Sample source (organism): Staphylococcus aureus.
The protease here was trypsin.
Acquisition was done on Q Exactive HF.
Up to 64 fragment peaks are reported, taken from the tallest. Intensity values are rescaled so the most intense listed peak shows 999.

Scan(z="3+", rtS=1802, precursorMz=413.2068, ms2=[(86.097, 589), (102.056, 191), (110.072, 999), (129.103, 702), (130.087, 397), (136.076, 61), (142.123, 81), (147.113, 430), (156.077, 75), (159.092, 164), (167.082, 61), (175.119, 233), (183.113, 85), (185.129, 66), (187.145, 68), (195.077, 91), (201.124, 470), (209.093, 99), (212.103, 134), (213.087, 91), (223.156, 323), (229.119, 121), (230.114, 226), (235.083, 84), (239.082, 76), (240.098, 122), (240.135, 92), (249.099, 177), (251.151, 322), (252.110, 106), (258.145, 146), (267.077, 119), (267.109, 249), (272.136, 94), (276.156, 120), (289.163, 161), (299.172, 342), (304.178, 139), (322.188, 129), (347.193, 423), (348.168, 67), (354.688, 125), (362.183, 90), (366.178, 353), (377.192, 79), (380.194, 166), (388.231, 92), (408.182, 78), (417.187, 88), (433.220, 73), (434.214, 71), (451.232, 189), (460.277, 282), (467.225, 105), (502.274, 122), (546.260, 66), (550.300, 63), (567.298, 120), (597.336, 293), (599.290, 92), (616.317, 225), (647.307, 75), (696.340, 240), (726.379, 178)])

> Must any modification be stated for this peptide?
No modifications to list.

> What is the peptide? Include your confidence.
QEINHNNVNR
Match confidence: near certain, 99%

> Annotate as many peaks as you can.
imm. L/I (86.097), imm. E (102.056), imm. H (110.072), y1 (175.119), a2 (230.114), b2-H2O (240.098), y2-NH3 (272.136), y2 (289.163), y6++ (377.192), y3 (388.231), y7++ (434.214), b4-H2O (467.225), y4 (502.274), y5-NH3 (599.290), y5 (616.317)